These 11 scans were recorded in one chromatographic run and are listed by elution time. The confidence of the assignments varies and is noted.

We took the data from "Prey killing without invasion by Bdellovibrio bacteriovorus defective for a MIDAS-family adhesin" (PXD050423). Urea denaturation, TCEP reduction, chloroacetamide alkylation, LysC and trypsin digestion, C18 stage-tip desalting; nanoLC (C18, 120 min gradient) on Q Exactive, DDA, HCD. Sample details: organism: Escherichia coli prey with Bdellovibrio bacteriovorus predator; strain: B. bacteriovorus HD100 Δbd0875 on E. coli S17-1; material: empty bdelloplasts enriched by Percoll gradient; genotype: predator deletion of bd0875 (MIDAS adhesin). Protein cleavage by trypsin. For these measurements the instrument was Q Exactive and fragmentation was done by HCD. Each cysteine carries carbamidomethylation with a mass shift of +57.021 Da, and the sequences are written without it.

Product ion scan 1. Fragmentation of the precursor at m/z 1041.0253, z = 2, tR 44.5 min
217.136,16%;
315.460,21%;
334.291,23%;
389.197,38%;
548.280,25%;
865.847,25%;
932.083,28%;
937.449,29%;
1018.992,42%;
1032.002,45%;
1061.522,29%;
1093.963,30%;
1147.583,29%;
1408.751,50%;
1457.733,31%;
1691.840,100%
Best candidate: MTRPGEFTVQANSIEMIR at M+1, 60%
Fragment annotation: 389.197 (b3), 548.280 (y4), 1032.002 (precursor-NH3^2), 1061.522 (y9), 1408.751 (y12), 1691.840 (y15)

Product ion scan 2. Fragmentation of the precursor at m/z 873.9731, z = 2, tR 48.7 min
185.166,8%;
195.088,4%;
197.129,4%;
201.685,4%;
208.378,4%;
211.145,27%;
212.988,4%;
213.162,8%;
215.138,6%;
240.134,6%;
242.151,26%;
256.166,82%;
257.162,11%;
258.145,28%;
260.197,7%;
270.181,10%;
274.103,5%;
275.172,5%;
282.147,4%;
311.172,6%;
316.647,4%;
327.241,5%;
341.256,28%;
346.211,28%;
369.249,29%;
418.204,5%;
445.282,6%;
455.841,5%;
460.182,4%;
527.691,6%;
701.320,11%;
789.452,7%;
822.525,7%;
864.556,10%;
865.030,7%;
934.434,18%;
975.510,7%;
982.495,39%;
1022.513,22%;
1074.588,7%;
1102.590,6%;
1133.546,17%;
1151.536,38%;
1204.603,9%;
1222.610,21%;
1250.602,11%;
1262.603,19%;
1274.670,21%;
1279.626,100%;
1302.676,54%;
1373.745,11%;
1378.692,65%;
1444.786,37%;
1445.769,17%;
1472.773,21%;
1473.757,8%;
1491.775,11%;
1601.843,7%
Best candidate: VGVIVGAEQQVAEVAQK, carrying a sodium ion in place of a proton (+21.982 Da) at an undetermined site, 90%
Fragment annotation: 185.166 (int VI-CO), 213.162 (int VI), 256.166 (b3), 257.162 (y2-H2O), 258.145 (y2-NH3), 270.181 (int GVI), 275.172 (y2), 341.256 (a4), 346.211 (y3), 369.249 (b4), 445.282 (y4), 1022.513 (y9), 1133.546 (y10-H2O), 1204.603 (y11-H2O), 1222.610 (y11), 1262.603 (y12-NH3), 1274.670 (a13), 1279.626 (y12), 1302.676 (b13), 1378.692 (y13), 1444.786 (a15), 1472.773 (b15), 1473.757 (y14-H2O), 1491.775 (y14)

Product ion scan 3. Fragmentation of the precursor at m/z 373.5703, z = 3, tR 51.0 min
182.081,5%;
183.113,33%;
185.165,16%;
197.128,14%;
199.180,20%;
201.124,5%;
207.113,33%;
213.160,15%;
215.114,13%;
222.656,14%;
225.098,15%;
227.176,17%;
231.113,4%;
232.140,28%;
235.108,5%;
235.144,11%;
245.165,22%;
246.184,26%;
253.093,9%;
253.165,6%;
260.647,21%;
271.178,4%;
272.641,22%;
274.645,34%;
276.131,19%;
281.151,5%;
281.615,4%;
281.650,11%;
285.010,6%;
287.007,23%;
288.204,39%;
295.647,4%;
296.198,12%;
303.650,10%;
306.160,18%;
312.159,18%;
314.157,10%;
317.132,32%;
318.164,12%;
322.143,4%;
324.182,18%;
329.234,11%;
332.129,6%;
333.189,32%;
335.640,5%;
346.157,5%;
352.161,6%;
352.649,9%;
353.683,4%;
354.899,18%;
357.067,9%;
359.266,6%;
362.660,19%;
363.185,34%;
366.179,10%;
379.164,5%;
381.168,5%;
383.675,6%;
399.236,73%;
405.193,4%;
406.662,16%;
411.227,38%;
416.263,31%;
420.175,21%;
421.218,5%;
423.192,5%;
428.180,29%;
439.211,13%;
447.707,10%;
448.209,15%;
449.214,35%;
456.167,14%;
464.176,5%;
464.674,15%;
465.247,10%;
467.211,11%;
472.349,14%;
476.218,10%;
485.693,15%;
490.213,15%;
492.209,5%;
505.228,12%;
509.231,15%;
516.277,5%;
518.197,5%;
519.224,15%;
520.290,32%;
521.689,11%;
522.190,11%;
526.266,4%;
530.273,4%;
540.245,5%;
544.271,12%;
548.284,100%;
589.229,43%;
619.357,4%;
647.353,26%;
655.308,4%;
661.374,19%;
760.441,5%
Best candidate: [Delta:H(2)C(2)]-VGLDHVLLVK, 90%
Calculated mass: 1117.6859 Da; Precursor error: +2.8 ppm
Fragment annotation: 183.113 (b2), 246.184 (y2), 274.645 (b5^2), 296.198 (b3), 324.182 (b6^2), 352.161 (int DHV), 359.266 (y3), 366.179 (int LDH), 411.227 (b4), 465.247 (int LDHV), 472.349 (y4), 520.290 (a5), 530.273 (b5-H2O), 548.284 (b5), 619.357 (a6), 647.353 (b6), 760.441 (b7)

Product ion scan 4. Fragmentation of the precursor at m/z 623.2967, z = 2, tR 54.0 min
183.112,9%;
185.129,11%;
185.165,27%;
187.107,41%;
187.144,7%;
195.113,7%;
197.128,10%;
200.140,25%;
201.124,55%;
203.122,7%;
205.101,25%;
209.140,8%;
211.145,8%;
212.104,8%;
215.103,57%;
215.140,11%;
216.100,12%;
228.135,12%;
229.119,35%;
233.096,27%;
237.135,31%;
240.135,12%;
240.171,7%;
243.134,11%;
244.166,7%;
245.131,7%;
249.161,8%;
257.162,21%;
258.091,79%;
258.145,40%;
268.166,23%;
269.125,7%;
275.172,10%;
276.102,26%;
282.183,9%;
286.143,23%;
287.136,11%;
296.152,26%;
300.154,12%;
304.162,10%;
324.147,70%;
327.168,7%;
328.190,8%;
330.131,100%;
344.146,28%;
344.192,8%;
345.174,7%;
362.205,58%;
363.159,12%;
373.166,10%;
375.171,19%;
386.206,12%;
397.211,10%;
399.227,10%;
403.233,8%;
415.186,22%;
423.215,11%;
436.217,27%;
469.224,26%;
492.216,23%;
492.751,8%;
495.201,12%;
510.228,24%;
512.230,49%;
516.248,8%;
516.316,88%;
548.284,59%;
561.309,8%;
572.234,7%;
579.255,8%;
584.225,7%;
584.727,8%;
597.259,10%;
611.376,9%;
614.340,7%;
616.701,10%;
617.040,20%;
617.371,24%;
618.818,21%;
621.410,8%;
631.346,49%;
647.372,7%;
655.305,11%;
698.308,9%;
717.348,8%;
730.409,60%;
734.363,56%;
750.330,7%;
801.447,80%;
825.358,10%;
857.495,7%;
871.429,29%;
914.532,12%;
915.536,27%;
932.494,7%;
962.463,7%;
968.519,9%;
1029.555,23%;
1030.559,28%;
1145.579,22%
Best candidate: [Carbamyl]-TMVHWWSQK, 90%
Calculated mass: 1244.5761 Da; Precursor error: +2.2 ppm
Fragment annotation: 257.162 (y2-H2O), 258.091 (b2-H2O), 258.145 (y2-NH3), 275.172 (y2), 276.102 (b2), 344.192 (y3-H2O), 345.174 (y3-NH3), 362.205 (y3), 375.171 (b3), 423.215 (int VHW), 436.217 (y6^2), 510.228 (int HWW), 512.230 (b4), 548.284 (y4), 597.259 (int HWWS), 698.308 (b5), 734.363 (y5), 871.429 (y6)

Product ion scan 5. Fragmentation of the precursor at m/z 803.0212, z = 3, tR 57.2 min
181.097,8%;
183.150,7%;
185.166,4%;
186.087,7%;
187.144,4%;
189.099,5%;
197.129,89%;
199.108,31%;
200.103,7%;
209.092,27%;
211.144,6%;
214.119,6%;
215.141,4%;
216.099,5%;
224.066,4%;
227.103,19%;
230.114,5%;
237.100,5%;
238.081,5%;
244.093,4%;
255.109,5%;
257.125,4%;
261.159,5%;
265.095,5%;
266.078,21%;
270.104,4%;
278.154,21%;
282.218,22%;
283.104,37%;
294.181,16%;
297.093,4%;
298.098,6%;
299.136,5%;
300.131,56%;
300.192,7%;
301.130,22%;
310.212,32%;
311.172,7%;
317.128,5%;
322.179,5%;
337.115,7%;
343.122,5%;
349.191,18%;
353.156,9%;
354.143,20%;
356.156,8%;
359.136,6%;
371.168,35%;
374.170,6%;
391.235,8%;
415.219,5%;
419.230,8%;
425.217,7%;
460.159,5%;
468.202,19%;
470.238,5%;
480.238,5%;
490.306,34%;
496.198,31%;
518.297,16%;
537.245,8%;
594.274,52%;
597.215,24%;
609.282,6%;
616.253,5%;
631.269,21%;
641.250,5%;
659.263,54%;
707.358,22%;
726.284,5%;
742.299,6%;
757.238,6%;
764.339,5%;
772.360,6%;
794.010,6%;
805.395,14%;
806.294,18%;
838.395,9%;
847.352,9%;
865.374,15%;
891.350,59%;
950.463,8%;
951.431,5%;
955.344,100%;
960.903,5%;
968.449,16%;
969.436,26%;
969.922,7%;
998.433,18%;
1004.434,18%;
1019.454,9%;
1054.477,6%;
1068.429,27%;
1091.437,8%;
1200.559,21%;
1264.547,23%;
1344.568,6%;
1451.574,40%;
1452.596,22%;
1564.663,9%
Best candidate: NGQAVGTNTIGSSEACMLGGMAMK and a sodium ion in place of a proton (+21.982 Da), position not fixed by the fragments, 90%
Fragment annotation: 257.125 (int GQA), 278.154 (y2), 283.104 (b3-NH3), 300.131 (b3), 317.128 (int GGMA), 349.191 (y3), 353.156 (b4-H2O), 354.143 (b4-NH3), 371.168 (b4), 374.170 (int GTNT), 470.238 (b5), 480.238 (y4), 594.274 (y6), 707.358 (y7), 726.284 (y14^2), 838.395 (y8), 960.903 (y19-NH3^2), 998.433 (y9), 1054.477 (y21^2), 1451.574 (y14), 1564.663 (y15)

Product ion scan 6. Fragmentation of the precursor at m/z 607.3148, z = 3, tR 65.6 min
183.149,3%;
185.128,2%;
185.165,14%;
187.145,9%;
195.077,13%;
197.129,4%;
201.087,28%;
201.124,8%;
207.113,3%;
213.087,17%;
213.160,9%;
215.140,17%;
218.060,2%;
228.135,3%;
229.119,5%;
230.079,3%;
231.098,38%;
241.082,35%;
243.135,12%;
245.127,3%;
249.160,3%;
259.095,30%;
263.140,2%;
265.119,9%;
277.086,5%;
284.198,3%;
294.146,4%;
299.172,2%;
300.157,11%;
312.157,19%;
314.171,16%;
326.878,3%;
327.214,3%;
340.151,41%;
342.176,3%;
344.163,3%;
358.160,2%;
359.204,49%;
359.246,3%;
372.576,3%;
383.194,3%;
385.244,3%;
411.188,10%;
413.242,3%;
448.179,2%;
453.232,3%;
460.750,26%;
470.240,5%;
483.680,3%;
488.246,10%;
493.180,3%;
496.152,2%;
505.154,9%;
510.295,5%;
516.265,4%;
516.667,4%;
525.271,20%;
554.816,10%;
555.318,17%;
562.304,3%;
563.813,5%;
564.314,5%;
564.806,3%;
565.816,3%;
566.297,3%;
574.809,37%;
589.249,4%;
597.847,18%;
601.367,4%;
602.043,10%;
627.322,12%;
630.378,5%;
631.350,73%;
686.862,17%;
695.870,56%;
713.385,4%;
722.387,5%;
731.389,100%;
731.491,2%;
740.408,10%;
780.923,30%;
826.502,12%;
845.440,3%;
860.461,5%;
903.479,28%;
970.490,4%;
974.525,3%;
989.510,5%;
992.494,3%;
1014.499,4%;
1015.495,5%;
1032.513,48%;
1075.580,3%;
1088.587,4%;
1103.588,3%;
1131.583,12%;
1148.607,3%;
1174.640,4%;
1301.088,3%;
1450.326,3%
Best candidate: EEVAELVEYLREPSR at M+1, 99%
Calculated mass: 1817.9159 Da
Fragment annotation: 185.165 (int LV-CO), 201.087 (int AE), 201.124 (int EV-CO), 213.160 (int LV), 215.140 (int EL-CO), 229.119 (int EV), 231.098 (a2), 241.082 (b2-H2O), 243.135 (int EL), 245.127 (y2-NH3), 259.095 (b2), 300.157 (int EVA), 314.171 (int AEL), 340.151 (b3-H2O), 342.176 (y3-NH3), 358.160 (b3), 359.204 (y3), 411.188 (b4-H2O), 413.242 (int VAEL), 460.750 (y7^2), 470.240 (y4-H2O), 488.246 (y4), 516.265 (y8-H2O^2), 525.271 (y8^2), 566.297 (y9-NH3^2), 574.809 (y9^2), 627.322 (y5-NH3), 631.350 (y10^2), 686.862 (y11-H2O^2), 695.870 (y11^2), 722.387 (y12-H2O^2), 731.389 (y12^2), 740.408 (y6-NH3), 780.923 (y13^2), 845.440 (y14^2), 1032.513 (y8-NH3), 1131.583 (y9-NH3), 1148.607 (y9)

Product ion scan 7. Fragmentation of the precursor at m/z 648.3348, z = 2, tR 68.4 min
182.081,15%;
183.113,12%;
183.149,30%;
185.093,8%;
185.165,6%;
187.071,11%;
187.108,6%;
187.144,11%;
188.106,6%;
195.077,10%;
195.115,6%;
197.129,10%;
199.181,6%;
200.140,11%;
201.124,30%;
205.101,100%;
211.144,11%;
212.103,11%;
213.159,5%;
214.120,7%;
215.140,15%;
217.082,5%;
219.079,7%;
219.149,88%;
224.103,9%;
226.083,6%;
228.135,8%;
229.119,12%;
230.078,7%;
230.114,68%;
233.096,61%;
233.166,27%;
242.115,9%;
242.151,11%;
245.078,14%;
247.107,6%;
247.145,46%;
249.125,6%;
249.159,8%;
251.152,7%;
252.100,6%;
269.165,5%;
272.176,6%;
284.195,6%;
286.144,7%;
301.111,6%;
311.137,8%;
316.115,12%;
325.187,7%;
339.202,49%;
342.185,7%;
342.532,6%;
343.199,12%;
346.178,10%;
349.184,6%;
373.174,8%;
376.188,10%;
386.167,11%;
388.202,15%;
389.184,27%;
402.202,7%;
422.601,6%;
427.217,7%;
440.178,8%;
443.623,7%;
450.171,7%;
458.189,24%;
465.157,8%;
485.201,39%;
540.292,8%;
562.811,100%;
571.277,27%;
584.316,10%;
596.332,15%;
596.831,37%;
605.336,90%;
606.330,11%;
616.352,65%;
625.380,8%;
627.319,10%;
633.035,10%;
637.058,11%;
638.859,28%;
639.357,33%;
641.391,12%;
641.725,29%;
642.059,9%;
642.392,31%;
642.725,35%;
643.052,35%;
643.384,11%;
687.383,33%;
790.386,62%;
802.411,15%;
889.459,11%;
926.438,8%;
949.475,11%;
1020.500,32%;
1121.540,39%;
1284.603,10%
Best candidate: TMLFDAPLQMK at M+1, 99%
Calculated mass: 1293.6461 Da
Fragment annotation: 205.101 (a2), 233.096 (b2), 346.178 (b3), 388.202 (y3-H2O), 389.184 (y3-NH3), 616.352 (y5), 687.383 (y6), 802.411 (y7), 889.459 (b8), 949.475 (y8)

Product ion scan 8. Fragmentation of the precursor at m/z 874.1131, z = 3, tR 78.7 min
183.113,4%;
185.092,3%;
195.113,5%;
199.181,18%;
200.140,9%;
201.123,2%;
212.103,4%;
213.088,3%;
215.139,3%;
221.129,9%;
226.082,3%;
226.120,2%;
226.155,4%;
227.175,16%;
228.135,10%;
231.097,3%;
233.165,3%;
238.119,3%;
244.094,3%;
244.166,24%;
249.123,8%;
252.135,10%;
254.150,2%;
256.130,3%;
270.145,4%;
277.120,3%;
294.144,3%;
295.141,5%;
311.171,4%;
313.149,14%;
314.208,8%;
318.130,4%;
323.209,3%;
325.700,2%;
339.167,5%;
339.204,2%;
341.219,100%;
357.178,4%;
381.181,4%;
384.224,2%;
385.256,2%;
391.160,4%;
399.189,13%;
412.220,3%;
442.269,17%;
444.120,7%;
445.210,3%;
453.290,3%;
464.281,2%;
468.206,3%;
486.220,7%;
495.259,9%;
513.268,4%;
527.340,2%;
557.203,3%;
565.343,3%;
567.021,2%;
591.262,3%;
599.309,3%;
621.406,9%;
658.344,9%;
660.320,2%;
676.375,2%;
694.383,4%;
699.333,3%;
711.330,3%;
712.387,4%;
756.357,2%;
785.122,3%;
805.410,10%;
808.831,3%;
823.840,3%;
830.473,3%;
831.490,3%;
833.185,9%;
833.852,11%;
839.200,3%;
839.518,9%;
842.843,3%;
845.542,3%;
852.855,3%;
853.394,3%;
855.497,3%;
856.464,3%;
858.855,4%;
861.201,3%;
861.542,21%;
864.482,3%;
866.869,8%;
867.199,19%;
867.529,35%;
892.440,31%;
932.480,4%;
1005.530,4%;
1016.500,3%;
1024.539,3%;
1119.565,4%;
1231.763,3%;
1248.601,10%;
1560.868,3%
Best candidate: ILSPATEPSQVTFENLSFSETPPK at M+1, 99%
Calculated mass: 2618.3116 Da
Fragment annotation: 199.181 (a2), 226.155 (y2-H2O), 227.175 (b2), 238.119 (int SPA-H2O), 244.166 (y2), 252.135 (int PAT-H2O), 256.130 (int SPA), 270.145 (int PAT), 295.141 (int PSQ-H2O), 313.149 (int PSQ), 314.208 (b3), 318.130 (int SET), 323.209 (y3-H2O), 339.167 (int ENL-H2O), 341.219 (y3), 357.178 (int ENL), 391.160 (int FEN), 399.189 (int PATE), 412.220 (int PSQV), 442.269 (y4), 464.281 (b5-H2O), 513.268 (int PSQVT), 565.343 (b6-H2O), 658.344 (y6), 694.383 (b7-H2O), 712.387 (b7), 805.410 (y7), 892.440 (y8), 1005.530 (y9), 1024.539 (b10), 1119.565 (y10), 1248.601 (y11)

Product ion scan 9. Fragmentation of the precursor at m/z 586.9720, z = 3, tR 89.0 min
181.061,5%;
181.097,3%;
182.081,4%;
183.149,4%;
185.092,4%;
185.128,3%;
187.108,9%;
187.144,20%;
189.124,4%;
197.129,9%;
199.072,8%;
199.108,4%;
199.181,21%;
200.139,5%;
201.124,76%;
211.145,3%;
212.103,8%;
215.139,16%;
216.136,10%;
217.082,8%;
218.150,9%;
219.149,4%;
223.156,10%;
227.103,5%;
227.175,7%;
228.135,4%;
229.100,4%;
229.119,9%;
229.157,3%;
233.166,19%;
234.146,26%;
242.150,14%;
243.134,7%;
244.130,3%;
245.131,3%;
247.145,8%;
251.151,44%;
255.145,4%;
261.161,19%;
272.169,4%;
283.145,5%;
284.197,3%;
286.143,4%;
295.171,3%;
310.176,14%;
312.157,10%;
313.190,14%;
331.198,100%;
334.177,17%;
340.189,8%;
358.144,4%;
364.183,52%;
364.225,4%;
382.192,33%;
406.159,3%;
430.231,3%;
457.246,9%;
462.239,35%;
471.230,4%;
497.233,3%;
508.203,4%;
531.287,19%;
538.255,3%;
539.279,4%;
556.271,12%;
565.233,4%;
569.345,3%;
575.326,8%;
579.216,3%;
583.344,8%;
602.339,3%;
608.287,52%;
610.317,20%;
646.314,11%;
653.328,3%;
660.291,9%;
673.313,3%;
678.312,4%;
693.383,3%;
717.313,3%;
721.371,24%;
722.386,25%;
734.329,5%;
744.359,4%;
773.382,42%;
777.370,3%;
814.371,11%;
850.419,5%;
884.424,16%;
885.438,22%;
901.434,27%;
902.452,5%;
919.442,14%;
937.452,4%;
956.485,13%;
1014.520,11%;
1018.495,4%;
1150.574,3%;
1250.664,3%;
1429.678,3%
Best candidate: HLMPELESVFLMPSK at M+1, 99%
Calculated mass: 1756.8892 Da
Fragment annotation: 216.136 (y2-H2O), 223.156 (a2), 234.146 (y2), 251.151 (b2), 313.190 (y3-H2O), 331.198 (y3), 334.177 (int SVF), 340.189 (int PEL), 358.144 (int MPE), 364.183 (b3-H2O), 382.192 (b3), 462.239 (y4), 471.230 (int LMPE), 575.326 (y5), 608.287 (b5), 721.371 (b6), 722.386 (y6), 850.419 (b7), 919.442 (b8-H2O), 937.452 (b8), 1018.495 (b9-H2O)

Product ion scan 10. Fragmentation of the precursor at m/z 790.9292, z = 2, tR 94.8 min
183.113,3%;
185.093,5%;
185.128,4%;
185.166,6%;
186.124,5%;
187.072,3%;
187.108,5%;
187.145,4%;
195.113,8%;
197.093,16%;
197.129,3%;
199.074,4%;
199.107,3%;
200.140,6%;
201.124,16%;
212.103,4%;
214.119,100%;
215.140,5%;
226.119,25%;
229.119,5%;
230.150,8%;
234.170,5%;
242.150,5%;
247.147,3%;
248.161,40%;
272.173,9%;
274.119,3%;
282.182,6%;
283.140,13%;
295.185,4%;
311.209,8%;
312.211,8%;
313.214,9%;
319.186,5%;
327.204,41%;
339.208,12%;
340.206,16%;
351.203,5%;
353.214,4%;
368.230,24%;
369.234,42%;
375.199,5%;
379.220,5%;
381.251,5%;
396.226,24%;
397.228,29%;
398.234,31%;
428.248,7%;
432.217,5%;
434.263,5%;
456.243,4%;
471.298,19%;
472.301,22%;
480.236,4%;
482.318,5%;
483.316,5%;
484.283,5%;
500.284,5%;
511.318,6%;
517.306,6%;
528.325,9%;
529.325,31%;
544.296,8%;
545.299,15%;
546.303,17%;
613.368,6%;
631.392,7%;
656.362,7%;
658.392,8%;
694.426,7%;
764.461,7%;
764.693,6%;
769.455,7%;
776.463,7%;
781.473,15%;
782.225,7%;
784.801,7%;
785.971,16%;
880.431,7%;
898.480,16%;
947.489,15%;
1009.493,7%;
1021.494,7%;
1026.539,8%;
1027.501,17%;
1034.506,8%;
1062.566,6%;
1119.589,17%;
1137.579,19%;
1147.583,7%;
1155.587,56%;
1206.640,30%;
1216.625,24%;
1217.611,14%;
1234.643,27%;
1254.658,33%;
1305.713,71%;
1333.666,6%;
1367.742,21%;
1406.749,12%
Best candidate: VNLVEQLESLSVTK + a sodium ion in place of a proton (+21.982 Da) (site open), 90%
Fragment annotation: 186.124 (a2), 197.093 (b2-NH3), 214.119 (b2), 230.150 (y2-H2O), 248.161 (y2), 327.204 (b3), 434.263 (y4), 456.243 (int NLVE), 529.325 (y5-H2O), 898.480 (y8), 947.489 (b8), 1026.539 (y9), 1034.506 (b9), 1137.579 (y10-H2O), 1147.583 (b10), 1155.587 (y10), 1206.640 (a11), 1216.625 (b11-H2O), 1217.611 (b11-NH3), 1234.643 (b11), 1254.658 (y11), 1367.742 (y12)

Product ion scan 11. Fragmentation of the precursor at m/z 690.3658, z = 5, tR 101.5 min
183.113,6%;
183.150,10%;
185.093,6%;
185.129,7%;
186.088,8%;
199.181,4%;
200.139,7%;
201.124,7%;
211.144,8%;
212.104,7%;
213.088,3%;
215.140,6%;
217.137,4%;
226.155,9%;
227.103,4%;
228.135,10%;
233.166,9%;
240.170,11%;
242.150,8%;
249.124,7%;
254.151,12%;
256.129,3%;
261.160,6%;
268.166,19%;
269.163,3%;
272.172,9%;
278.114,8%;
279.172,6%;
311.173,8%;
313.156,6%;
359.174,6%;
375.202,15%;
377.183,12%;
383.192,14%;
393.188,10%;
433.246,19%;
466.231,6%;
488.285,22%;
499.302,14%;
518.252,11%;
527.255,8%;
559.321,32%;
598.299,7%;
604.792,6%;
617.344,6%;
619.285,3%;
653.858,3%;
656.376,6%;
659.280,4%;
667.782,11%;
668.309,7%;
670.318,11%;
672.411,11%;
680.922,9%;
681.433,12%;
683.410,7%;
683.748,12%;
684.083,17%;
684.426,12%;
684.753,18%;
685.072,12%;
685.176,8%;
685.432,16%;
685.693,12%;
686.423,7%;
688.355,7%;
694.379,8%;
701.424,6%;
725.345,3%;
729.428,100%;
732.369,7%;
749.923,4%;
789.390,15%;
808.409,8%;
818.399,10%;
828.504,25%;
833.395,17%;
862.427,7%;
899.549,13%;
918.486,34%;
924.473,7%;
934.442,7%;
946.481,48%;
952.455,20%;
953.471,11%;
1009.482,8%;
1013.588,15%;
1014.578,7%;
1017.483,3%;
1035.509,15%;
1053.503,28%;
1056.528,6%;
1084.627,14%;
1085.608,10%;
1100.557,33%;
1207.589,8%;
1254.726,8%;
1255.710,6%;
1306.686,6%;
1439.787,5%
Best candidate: TPGHPEIGYTPGVETTTGPLGQGLANAVGLAIAER at M+3, 99%
Calculated mass: 3443.7685 Da
Fragment annotation: 228.135 (a3), 242.150 (int GLA), 254.151 (int PGV), 256.129 (b3), 268.166 (int GPL), 375.202 (y3), 383.192 (int PGVE), 393.188 (b4), 488.285 (y4), 518.252 (b10-H2O^2), 527.255 (b10^2), 559.321 (y5), 619.285 (b6), 672.411 (y6), 729.428 (y7), 732.369 (b7), 789.390 (b8), 828.504 (y8), 899.549 (y9), 934.442 (b9-H2O), 952.455 (b9), 1013.588 (y10), 1035.509 (b10-H2O), 1053.503 (b10), 1084.627 (y11), 1207.589 (b12), 1254.726 (y13), 1439.787 (y15)